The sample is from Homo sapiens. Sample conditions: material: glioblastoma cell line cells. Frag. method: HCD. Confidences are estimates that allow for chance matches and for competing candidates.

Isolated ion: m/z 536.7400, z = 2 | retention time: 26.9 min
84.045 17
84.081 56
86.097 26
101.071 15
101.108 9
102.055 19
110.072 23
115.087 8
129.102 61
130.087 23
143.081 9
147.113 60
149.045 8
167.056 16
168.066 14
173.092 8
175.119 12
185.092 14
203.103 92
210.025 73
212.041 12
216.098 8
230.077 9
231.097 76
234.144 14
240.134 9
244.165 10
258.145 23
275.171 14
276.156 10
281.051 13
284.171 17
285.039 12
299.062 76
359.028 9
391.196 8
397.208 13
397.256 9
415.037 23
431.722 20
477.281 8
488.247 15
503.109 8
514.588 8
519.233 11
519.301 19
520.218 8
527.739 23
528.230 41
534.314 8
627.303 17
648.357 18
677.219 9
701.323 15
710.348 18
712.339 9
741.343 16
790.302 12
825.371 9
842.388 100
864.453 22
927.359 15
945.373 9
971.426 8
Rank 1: TETNTEYSK (confidence 0.90)
Mods: none | Monoisotopic mass: 1071.4720 Da | Mass error: -6.1 ppm | Bond coverage: 7 of 8 | Species: Homo sapiens | Precursor neutral mass: 1071.465 Da | Residues whose order the peaks leave open: T5-E6
Marked peaks: 147.113 y1 | 234.144 y2 | 397.208 y3 | 627.303 y5 | 741.343 y6 | 842.388 y7 | 971.426 y8 | 231.097 b2 | 129.102 y1-H2O | 130.087 y1-NH3 | 825.371 y7-NH3 | 203.103 a2 | 527.739 p-H2O++ | 528.230 p-NH3++ | 84.045 imm(E-H2O) | 84.081 imm(K-NH3) | 101.108 imm(K) | 102.055 imm(E)